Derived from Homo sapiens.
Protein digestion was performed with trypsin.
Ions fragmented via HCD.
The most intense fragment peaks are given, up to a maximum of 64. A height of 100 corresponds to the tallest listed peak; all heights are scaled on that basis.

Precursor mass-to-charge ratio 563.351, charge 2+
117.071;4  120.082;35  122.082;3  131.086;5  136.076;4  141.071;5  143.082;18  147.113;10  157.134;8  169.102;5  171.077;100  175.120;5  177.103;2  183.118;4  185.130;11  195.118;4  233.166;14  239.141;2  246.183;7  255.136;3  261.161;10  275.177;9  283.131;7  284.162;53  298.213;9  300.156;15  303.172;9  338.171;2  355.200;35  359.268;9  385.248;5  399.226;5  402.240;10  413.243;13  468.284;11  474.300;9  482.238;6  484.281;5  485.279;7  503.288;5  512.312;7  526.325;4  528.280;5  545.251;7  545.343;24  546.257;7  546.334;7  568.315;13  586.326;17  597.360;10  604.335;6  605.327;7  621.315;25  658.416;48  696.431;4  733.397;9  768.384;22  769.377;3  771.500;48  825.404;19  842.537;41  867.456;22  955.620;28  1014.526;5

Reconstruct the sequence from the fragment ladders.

A neutral mass of 1124.687 Da follows from the precursor at m/z 563.351 with charge 2+.

Start at 19.018 (water plus a proton) and follow the y series from the C-terminus:
y1 147.113: +128.095 = K
y2 246.183: +99.070 = V
y3 359.268: +113.085 = L/I
y(n) 658.416: +299.148 = tentatively L/I + W, order unknown
y(n) 771.500: +113.084 = L/I
y(n) 842.537: +71.037 = A
y(n) 955.620: +113.083 = L/I
What is left from the last y ion to MH+: 170.07 = Q with the terminal +42.01

Starting from a proton (1.007), the b series reads from the N-terminus:
b1 171.077: +170.070 = Q with the terminal +42.01
b2 284.162: +113.085 = L/I
b3 355.200: +71.038 = A
b4 468.284: +113.084 = L/I

Reading, N- to C-terminus: (ac)-QLAL<gap 299.148>LVK (unresolved stretches are given as masses). Read L as L or I.

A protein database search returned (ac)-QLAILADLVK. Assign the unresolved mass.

- LAD: calculated 299.148, observed 299.148
The peptide's calculated mass is 1124.681 Da.

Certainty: 99%
Peak annotations:
143.082 → a_1+
147.113 → y_1+
157.134 → int(LA-CO)
171.077 → b_1+
185.130 → int(LA)
246.183 → y_2+
284.162 → b_2+
298.213 → int(LAI)
300.156 → int(LAD)
338.171 → b_3-NH3+
355.200 → b_3+
359.268 → y_3+
399.226 → int(ADLV)
413.243 → int(ILAD)
468.284 → b_4+
658.416 → y_6+
771.500 → y_7+
842.537 → y_8+
955.620 → y_9+